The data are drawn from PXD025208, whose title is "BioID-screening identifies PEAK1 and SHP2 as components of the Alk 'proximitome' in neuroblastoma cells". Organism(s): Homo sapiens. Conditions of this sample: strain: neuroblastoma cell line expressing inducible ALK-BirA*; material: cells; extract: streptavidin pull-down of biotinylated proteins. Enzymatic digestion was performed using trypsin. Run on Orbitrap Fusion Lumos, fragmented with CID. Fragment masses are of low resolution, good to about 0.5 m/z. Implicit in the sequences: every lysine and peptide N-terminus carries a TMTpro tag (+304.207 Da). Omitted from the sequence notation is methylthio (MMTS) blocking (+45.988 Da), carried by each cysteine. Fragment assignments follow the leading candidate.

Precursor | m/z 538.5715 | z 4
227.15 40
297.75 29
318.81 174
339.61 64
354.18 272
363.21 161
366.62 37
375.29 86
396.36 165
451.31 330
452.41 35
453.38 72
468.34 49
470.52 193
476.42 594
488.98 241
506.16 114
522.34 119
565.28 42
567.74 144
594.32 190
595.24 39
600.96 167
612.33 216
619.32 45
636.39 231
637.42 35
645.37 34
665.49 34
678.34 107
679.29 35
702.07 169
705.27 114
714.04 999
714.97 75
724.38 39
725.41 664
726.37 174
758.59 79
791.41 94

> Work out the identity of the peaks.
* 451.31 = y1 +K
* 522.34 = y2 +A
* 636.39 = y3 +N
* 318.81 = y3++
* 375.29 = y4++ +L
* 600.96 = y8++
* 665.49 = y9++ +E
* 714.04 = y10++ +P
* 612.33 = b3 +GYS
* 725.41 = b4 +L
* 363.21 = b4++
* 476.42 = b6++ +PE
* 645.37 = b9++ +PIQ
* 702.07 = b10++ +L
* 758.59 = b11++ +L
* 619.32 = y3-NH3
* 594.32 = b3-H2O
* 452.41 = y1 isotope
* 595.24 = b3-H2O isotope
* 637.42 = y3 isotope
* 726.37 = b4 isotope

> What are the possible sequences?
GYSLPEPIQLLNAK
Est. probability: 99%
Next best: -

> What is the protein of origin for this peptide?
Bifunctional ligase/repressor BirA (birA, P06709, Escherichia coli), residues 57 to 70.

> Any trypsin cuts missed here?
Zero missed sites.